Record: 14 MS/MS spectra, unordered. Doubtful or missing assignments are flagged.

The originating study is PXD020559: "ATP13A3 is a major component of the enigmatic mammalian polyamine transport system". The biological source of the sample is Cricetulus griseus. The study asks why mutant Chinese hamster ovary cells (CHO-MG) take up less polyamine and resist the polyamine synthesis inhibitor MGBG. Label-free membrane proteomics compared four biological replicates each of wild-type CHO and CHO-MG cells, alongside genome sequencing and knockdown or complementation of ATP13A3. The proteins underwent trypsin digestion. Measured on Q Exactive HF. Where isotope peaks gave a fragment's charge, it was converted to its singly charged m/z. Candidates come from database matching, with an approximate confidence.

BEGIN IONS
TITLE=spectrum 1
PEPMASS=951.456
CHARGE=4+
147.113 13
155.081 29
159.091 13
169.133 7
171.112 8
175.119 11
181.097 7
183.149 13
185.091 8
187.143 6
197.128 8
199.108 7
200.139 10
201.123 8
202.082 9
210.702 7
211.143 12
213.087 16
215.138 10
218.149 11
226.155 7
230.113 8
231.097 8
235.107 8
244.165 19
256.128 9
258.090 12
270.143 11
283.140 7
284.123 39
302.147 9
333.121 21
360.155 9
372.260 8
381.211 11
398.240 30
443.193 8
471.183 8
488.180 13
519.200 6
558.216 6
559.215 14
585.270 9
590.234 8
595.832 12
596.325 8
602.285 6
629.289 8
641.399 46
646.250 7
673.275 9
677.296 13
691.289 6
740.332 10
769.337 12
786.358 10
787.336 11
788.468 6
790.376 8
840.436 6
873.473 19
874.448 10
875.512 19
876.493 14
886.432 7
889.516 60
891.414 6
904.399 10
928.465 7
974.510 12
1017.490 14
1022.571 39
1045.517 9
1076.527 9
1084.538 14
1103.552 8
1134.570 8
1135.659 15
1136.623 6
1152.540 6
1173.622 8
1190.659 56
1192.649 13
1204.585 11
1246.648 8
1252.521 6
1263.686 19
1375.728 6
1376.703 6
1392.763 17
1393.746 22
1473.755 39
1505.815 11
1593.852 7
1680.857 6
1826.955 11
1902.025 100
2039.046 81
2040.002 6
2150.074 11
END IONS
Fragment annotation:
147.113: y1 +K
244.165: y2 +P
372.260: y3 +K
641.399: y6 +PTA
788.468: y7 +F
875.512: y8 +S
1022.571: y9 +F
1135.659: y10 +L
1263.686: y11 +Q
1392.763: y12 +E
1505.815: y13 +I
1826.955: y16 +FSS
2039.046: y18 +PD
1084.538: y19^2+ +E
202.082: b2 +NS
333.121: b3 +M
519.200: b4 +W
590.234: b5 +A
691.289: b6 +T
891.414: b8 +LS
226.155: y2-H2O
1375.728: y12-NH3
2150.074: y19-H2O
673.275: b6-H2O
786.358: b7-H2O
787.336: b7-NH3
270.143: internal PTA
360.155: internal PDF
398.240: internal PTAK
488.180: internal PC[Carbamidomethyl]TE
559.215: internal PC[Carbamidomethyl]TEA
159.091: imm(W)
Leading candidate: NSMWATLSSPC[Carbamidomethyl]TEAVEPDFSSIEQLFSFPTAKPK
Chance of being right: 0.99
Modifications: carbamidomethylation on C11
Chemical formula: C170H256N40O55S2
Bonds covered: 20 of 33

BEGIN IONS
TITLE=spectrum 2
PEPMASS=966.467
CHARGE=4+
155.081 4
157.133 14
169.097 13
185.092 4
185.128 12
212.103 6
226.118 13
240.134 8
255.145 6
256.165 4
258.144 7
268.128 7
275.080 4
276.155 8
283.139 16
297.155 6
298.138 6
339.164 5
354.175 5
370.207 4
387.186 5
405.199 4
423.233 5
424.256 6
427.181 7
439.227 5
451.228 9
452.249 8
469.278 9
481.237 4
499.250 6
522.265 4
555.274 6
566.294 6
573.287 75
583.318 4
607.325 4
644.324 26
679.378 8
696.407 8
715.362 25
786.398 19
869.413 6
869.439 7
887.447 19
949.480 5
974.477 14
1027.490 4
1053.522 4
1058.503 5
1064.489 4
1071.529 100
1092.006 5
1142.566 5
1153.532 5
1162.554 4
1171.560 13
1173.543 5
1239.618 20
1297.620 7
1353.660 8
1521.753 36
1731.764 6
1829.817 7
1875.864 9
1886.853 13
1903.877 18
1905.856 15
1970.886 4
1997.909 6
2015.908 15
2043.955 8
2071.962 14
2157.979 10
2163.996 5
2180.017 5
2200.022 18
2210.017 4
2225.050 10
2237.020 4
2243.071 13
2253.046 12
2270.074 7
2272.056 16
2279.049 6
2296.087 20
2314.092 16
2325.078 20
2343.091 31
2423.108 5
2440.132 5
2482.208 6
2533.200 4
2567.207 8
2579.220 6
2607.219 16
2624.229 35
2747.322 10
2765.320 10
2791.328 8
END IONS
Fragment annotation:
786.398: y14^2+
2210.017: y19
169.097: b2 +AP
974.477: b18^2+
2567.207: b24
297.155: y5-NH3^2+
566.294: y10-H2O^2+
Leading candidate: APWGLGGWVLQMRGSGFM[Oxidation]PC[Carbamidomethyl]SGAFFPSQRAHPQTK
Chance of being right: 0.40
Also possible: APWGLGGWVLQM[Oxidation]RGSGFMPC[Carbamidomethyl]SGAFFPSQRAHPQTK, 0.20

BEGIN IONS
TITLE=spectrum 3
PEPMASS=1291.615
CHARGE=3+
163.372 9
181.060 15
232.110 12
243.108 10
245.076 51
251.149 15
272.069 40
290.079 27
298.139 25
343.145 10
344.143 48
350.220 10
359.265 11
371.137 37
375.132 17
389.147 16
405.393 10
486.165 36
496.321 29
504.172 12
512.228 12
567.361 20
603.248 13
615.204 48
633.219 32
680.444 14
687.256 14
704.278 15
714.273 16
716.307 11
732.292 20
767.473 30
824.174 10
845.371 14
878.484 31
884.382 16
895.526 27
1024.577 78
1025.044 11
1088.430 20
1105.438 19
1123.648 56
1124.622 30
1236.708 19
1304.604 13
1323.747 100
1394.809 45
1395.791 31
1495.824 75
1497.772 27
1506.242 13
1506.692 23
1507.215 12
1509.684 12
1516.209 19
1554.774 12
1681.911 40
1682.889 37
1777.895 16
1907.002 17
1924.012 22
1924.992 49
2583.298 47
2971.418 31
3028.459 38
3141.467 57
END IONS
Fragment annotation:
359.265: y3 +LVK
496.321: y4 +H
567.361: y5 +A
680.444: y6 +L
767.473: y7 +S
895.526: y8 +Q
1024.577: y9 +E
1123.648: y10 +V
1236.708: y11 +I
1323.747: y12 +S
1394.809: y13 +A
1495.824: y14 +T
1681.911: y15 +W
1924.012: y17 +NQ
2971.418: y26
3028.459: y27 +G
290.079: b2 +EC[Carbamidomethyl]
389.147: b3 +V
504.172: b4 +D
633.219: b5 +E
732.292: b6 +V
845.371: b7 +L
1907.002: y17-NH3
1506.242: y27-NH3^2+
272.069: b2-H2O
371.137: b3-H2O
486.165: b4-H2O
615.204: b5-H2O
714.273: b6-H2O
884.382: b8-H2O
243.108: internal NQ
245.076: internal DE
251.149: internal HL
344.143: internal VDE
375.132: internal C[Carbamidomethyl]VD
Leading candidate: EC[Carbamidomethyl]VDEVLGGEDYNQNNINQWTASIVEQSLAHLVK
Chance of being right: 0.99
Modifications: carbamidomethylation on C2
Chemical formula: C166H258N46O59S
Bonds covered: 21 of 33
Protein: Dynein light chain Tctex-type 3 (Dynlt3, G3HY85)
Species: Cricetulus griseus

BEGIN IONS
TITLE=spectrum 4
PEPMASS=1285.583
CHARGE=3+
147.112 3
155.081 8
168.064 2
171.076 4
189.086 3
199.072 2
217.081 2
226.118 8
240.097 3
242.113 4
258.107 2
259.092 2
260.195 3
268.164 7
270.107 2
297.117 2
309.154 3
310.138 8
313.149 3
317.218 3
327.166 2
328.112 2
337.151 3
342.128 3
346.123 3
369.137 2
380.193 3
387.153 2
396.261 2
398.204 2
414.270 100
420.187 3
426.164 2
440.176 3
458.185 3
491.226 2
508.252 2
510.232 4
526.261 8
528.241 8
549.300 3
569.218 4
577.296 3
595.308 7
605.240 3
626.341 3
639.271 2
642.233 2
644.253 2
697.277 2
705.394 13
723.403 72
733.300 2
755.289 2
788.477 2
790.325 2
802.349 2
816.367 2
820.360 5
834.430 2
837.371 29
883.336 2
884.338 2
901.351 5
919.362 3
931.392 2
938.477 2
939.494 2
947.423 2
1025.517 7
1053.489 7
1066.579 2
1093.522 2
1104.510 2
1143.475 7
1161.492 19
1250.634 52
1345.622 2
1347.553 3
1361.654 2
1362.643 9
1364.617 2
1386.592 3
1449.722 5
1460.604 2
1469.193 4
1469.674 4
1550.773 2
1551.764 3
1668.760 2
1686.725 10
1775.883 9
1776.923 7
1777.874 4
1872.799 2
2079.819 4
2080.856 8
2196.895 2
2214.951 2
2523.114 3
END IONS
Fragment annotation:
147.112: y1 +K
260.195: y2 +L
317.218: y3 +G
414.270: y4 +P
626.341: y6 +PD
723.403: y7 +P
938.477: y9 +SQ
1025.517: y10 +S
577.296: y11^2+ +Q
1250.634: y12 +P
1449.722: y14 +AQ
1550.773: y15 +T
1775.883: y18 +PGA
189.086: b2 +ST
605.240: b6
733.300: b7 +Q
790.325: b8 +G
919.362: b9 +E
2079.819: b20
396.261: y4-H2O
705.394: y7-H2O
834.430: y8-NH3
1361.654: y13-NH3
171.076: b2-H2O
242.113: b3-H2O
458.185: b5-H2O
901.351: b9-H2O
155.081: internal PG
199.072: internal SE-H2O
217.081: internal SE
226.118: internal QP
240.097: internal EQ-H2O
258.107: internal EQ
259.092: internal EE
268.164: internal PGL
270.107: internal DPG
310.138: internal PPD
313.149: internal PQS
327.166: internal PGAT
328.112: internal SEE-H2O
342.128: internal PED
346.123: internal SEE
398.204: internal TAQP
526.261: internal PGATAQ
528.241: internal PQSSQ
1551.764: y15 13C
Leading candidate: STASEEQGEPEDSTSAKDTEPGATAQPQSSQPPDPGLK
Chance of being right: 0.90
Modifications: none
Chemical formula: C157H248N44O69
Bonds covered: 18 of 37
Protein: Gem-associated protein 5 (Gemin5, A0A9J7GHQ5)
Species: Cricetulus griseus

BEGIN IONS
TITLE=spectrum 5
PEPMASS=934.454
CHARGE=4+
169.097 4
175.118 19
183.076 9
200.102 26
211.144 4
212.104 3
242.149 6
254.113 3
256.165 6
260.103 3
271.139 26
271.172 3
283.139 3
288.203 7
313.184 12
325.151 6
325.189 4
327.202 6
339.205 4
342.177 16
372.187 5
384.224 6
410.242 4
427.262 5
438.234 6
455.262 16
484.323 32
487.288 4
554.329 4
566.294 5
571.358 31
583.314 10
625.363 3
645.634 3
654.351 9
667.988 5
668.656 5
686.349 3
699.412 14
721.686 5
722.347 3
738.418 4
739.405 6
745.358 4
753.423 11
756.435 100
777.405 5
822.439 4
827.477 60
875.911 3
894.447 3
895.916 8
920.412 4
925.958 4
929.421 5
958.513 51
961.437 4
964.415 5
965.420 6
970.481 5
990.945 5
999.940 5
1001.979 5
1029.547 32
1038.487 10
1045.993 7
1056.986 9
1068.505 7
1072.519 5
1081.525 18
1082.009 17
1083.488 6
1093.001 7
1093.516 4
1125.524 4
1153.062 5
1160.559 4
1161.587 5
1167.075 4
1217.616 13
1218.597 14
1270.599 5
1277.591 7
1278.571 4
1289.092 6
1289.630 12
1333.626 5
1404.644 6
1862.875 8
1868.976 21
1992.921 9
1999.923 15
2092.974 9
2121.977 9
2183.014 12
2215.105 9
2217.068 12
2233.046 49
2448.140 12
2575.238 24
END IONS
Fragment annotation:
2217.068: y19
2575.238: y22 +EDN
427.262: b4
827.477: b8
1029.547: b10 +SD
1289.630: b12 +ME
1404.644: b13 +D
1161.587: b21^2+
1218.597: b22^2+ +N
211.144: b2-NH3
339.205: b3-NH3
410.242: b4-NH3
1153.062: b21-NH3^2+
Leading candidate: VKQAISVTSDMEDNLELLSTFNGEVRC[Carbamidomethyl]EPPNNK
Chance of being right: 0.90
Modifications: carbamidomethylation on C27
Chemical formula: C157H256N44O57S2
Bonds covered: 9 of 32

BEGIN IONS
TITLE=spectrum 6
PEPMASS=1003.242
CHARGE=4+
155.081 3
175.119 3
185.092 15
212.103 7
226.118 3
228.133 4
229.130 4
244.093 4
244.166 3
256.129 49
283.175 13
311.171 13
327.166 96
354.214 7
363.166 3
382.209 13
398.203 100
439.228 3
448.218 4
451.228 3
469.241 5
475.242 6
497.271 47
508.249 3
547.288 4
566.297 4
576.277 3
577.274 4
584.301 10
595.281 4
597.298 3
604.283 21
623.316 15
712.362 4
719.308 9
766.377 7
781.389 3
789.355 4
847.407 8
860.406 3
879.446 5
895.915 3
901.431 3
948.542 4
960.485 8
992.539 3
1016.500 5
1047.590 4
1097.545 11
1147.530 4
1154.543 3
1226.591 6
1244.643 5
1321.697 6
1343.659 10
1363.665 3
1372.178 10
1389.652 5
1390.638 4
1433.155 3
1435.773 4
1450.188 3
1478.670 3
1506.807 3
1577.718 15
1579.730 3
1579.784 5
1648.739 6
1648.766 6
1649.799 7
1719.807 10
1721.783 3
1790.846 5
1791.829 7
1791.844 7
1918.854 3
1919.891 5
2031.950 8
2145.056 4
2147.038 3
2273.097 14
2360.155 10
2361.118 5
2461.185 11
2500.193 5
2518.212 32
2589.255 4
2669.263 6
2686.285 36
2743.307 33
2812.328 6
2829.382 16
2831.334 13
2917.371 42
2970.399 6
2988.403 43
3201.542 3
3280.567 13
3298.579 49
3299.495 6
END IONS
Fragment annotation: none
Leading candidate: no confident match

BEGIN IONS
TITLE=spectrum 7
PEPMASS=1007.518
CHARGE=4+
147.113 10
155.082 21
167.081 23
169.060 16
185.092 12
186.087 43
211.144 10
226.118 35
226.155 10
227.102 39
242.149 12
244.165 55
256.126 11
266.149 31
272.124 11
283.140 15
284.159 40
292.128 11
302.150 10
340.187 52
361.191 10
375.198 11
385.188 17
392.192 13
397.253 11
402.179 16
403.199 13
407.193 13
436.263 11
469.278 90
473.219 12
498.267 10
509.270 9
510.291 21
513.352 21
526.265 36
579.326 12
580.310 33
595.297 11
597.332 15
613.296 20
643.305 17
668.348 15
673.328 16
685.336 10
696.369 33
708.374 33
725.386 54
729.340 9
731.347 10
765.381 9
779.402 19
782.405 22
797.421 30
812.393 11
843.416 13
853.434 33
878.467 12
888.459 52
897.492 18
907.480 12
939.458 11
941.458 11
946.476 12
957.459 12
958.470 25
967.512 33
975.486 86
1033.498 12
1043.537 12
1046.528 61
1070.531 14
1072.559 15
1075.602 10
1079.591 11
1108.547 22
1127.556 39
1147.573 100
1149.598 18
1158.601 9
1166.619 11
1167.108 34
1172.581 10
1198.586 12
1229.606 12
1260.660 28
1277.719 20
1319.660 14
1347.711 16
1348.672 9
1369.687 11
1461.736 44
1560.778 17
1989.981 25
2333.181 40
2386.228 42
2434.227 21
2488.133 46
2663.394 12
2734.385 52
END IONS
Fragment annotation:
147.113: y1 +K
244.165: y2 +P
469.278: y4 +PQ
597.332: y5 +Q
725.386: y6 +Q
888.459: y7 +Y
975.486: y8 +S
1046.528: y9 +A
1147.573: y10 +T
1260.660: y11 +I
1347.711: y12 +S
1461.736: y13 +N
1560.778: y14 +V
1989.981: y19
2386.228: y23
510.291: b5
696.369: b6 +W
967.512: b9 +SLA
1127.556: b10 +C[Carbamidomethyl]
226.155: y2-H2O
580.310: y5-NH3
708.374: y6-NH3
958.470: y8-NH3
1043.537: y20-NH3^2+
765.381: b7-H2O
878.467: b8-H2O
155.082: internal GP
167.081: internal PS-H2O
185.092: internal PS
226.118: internal QP
227.102: internal PE
242.149: internal LQ
266.149: internal SVP-H2O
272.124: internal PSS
284.159: internal SVP
292.128: internal YQ
340.187: internal PEI
402.179: internal C[Carbamidomethyl]LQ
473.219: internal AC[Carbamidomethyl]LQ
526.265: internal PEIW
613.296: internal PEIWS
Leading candidate: AVPEIWSLAC[Carbamidomethyl]LQSSVPSVLGPSSTVNSITASYQQPQPK
Chance of being right: 0.99
Modifications: carbamidomethylation on C10
Chemical formula: C178H284N46O58S
Bonds covered: 19 of 37
Protein: Elongator complex protein 1 (Elp1, G3H9F5)
Species: Cricetulus griseus

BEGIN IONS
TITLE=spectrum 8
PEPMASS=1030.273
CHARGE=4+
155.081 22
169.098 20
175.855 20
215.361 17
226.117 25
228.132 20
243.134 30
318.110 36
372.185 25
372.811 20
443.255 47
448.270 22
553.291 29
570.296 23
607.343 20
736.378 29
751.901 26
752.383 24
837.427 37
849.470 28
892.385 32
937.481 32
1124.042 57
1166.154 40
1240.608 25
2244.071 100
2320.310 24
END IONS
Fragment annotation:
892.385: y7
243.134: b2 +IE
736.378: b7
849.470: b8 +L
372.185: y3-H2O
Leading candidate: IEPPDLALTEPLEVNLEPPGPLTLAMSQFLNEMQENK
Chance of being right: 0.60

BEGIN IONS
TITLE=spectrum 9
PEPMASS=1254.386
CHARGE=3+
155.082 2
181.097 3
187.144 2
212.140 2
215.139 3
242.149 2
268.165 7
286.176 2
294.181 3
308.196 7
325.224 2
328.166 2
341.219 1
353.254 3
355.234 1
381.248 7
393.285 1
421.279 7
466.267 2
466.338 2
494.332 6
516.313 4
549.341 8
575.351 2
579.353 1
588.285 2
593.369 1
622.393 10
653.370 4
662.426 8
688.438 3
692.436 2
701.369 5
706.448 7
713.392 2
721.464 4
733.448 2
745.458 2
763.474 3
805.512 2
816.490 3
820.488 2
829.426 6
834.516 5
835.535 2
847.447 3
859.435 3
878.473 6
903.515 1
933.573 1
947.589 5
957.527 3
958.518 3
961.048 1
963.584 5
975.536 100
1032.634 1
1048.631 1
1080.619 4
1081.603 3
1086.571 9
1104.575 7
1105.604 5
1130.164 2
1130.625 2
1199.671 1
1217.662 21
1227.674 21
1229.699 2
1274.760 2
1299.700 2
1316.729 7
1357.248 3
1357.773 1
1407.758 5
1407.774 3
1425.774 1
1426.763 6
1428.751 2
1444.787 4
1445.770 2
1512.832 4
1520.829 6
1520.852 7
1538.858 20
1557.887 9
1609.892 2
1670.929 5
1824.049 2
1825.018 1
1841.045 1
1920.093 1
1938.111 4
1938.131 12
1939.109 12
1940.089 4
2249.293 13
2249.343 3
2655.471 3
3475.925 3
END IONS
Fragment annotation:
516.313: y5
653.370: y6 +H
878.473: y8 +PQ
975.536: y9 +P
1104.575: y10 +E
1217.662: y11 +L
1316.729: y12 +V
1444.787: y13 +Q
1557.887: y14 +L
1670.929: y15 +L
1841.045: y17 +GL
1938.111: y18 +P
2249.293: y21 +PTL
1357.248: y25^2+
1407.774: y26^2+ +T
3475.925: y32
215.139: b2 +TL
286.176: b3 +A
593.369: b6 +PPL
706.448: b7 +L
834.516: b8 +Q
947.589: b9 +I
1048.631: b10 +T
1512.832: b14
1609.892: b15 +P
1824.049: b17 +TL
958.518: y9-NH3
1086.571: y10-H2O
1299.700: y12-NH3
1426.763: y13-H2O
1920.093: y18-H2O
961.048: y18-NH3^2+
268.165: b3-H2O
575.351: b6-H2O
688.438: b7-H2O
816.490: b8-H2O
187.144: a2
155.082: internal GP
242.149: internal LQ
308.196: internal PPL
341.219: internal LQV
355.234: internal LLQ
381.248: internal LPGL
421.279: internal PPLL
466.267: internal PTLPG
494.332: internal PGLLL
549.341: internal PPLLQ
588.285: internal PPQHGA
622.393: internal PGLLLQ
Leading candidate: TLAPPLLQITGPYFPTLPGLLLQVLEPPQHGALQK
Chance of being right: 0.99
Modifications: none
Chemical formula: C179H286N42O46
Bonds covered: 21 of 34

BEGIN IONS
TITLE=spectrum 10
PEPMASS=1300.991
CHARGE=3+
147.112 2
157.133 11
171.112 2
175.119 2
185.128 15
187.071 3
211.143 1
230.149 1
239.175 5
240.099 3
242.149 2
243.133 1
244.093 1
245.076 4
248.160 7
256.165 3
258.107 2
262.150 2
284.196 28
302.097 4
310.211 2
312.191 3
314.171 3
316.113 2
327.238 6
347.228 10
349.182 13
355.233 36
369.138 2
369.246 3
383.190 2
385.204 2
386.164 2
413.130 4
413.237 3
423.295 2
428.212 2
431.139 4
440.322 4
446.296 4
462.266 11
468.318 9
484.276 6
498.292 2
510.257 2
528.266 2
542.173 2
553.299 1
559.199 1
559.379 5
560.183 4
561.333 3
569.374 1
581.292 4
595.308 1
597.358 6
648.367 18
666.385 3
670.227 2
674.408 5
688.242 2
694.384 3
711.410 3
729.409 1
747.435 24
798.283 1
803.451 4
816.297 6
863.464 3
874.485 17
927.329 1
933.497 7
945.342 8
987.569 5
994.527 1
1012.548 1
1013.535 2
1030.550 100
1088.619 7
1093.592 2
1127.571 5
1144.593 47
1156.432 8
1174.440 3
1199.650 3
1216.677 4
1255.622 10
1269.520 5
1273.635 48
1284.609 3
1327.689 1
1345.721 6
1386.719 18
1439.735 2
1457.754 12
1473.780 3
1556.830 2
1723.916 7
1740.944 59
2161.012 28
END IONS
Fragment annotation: none
Leading candidate: no confident match

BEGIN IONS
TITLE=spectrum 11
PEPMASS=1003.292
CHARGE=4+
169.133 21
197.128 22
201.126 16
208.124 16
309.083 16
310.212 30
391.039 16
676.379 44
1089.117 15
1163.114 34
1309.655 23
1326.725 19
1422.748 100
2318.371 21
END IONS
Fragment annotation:
1163.114: y21^2+
201.126: b2 +TV
Leading candidate: TVQTIVFLYSLYKEGHSKGPYLVSAPLSTIINWER
Chance of being right: 0.60

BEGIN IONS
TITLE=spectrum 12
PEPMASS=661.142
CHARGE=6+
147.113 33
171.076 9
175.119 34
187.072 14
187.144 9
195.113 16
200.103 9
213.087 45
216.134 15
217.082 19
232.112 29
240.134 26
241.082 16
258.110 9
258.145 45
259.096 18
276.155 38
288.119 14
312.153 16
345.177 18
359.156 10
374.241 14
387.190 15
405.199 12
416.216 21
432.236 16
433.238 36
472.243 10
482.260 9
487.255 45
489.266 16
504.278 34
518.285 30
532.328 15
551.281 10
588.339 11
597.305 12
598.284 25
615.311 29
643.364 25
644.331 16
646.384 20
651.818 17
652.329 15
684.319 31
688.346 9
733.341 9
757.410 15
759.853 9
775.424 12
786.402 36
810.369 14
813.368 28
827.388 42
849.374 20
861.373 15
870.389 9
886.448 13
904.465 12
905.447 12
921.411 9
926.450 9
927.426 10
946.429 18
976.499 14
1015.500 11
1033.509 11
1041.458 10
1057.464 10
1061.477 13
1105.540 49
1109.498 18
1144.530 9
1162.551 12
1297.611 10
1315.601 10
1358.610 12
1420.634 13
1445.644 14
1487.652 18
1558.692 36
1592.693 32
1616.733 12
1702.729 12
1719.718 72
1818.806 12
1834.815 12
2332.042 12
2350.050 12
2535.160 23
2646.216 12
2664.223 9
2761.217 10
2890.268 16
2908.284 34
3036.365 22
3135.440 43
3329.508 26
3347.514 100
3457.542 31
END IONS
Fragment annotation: none
Leading candidate: none found

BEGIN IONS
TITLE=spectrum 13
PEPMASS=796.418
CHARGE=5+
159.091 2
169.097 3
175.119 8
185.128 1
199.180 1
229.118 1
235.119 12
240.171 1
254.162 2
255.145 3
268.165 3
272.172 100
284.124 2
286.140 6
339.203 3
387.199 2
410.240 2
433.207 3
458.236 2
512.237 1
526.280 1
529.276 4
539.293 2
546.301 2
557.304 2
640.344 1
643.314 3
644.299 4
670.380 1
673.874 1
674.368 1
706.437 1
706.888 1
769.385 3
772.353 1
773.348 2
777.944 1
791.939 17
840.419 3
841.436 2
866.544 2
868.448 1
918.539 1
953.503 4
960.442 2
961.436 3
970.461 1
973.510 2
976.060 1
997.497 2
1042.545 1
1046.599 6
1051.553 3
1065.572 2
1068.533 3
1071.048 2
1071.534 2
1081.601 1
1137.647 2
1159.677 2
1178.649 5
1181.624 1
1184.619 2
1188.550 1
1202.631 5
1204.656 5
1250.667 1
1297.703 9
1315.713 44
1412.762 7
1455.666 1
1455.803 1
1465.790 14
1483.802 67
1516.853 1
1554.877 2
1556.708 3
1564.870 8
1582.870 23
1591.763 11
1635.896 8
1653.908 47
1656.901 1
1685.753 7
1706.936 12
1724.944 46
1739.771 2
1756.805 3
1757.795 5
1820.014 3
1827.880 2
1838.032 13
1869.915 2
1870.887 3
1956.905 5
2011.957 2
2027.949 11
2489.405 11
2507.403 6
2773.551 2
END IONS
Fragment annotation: none
Leading candidate: unknown

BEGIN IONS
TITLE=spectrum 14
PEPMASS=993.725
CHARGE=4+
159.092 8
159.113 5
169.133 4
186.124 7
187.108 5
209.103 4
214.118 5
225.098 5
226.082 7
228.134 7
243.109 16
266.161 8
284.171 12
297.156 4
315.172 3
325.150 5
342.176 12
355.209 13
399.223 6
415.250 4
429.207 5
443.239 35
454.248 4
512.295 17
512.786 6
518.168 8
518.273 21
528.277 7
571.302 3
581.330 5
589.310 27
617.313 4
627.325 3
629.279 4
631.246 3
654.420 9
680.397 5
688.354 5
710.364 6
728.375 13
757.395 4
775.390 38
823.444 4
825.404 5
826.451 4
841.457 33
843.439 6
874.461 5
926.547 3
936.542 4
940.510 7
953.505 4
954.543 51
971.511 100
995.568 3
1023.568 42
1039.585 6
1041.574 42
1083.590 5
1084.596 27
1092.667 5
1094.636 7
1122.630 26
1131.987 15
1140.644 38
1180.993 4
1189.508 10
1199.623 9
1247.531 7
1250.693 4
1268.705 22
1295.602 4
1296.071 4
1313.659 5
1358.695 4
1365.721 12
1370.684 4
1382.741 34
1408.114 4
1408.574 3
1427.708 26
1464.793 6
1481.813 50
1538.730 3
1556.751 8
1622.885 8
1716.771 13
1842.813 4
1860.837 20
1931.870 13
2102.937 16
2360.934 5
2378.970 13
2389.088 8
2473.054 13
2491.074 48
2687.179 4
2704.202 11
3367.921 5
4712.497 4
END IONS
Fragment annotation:
284.171: y2 +HK
355.209: y3 +A
518.273: y4 +Y
589.310: y5 +A
775.390: y6 +W
874.461: y7 +V
971.511: y8 +P
1084.596: y9 +L
1199.623: y10 +D
1313.659: y11 +N
1370.684: y12 +G
1427.708: y13 +G
1556.751: y14 +E
1716.771: y15 +C[Carbamidomethyl]
1860.837: y17 +GS
1931.870: y18 +A
2102.937: y20 +GN
1131.987: y21^2+ +C[Carbamidomethyl]
1189.508: y22^2+ +D
2491.074: y23 +I
2704.202: y25 +NV
186.124: b2 +KG
443.239: b4 +AW
627.325: b6 +PS
728.375: b7 +T
841.457: b8 +L
954.543: b9 +L
1041.574: b10 +S
1140.644: b11 +V
1268.705: b12 +Q
1382.741: b13 +N
1481.813: b14 +V
266.161: y2-H2O
1538.730: y14-H2O
1842.813: y17-H2O
1180.993: y22-NH3^2+
2473.054: y23-H2O
2687.179: y25-NH3
1408.114: y26-NH3^2+
710.364: b7-H2O
823.444: b8-H2O
1023.568: b10-H2O
1122.630: b11-H2O
1250.693: b12-H2O
1365.721: b13-NH3
1464.793: b14-NH3
926.547: a9
159.113: internal SV-CO
187.108: internal SV
209.103: internal AH
214.118: internal NV
228.134: internal VQ
243.109: internal QN
342.176: internal VQN
399.223: internal PSTL
429.207: internal SVQN
454.248: internal PVWA
617.313: internal PVWAY
159.092: imm(W)
Leading candidate: KGAWPSTLLSVQNVIDC[Carbamidomethyl]GNAGSC[Carbamidomethyl]EGGNDLPVWAYAHK
Chance of being right: 0.99
Modifications: carbamidomethylation on C17 and carbamidomethylation on C23
Chemical formula: C173H263N49O55S2
Bonds covered: 30 of 36
Protein: Cathepsin Z (ctsz, Q9EPP7)
Species: Cricetulus griseus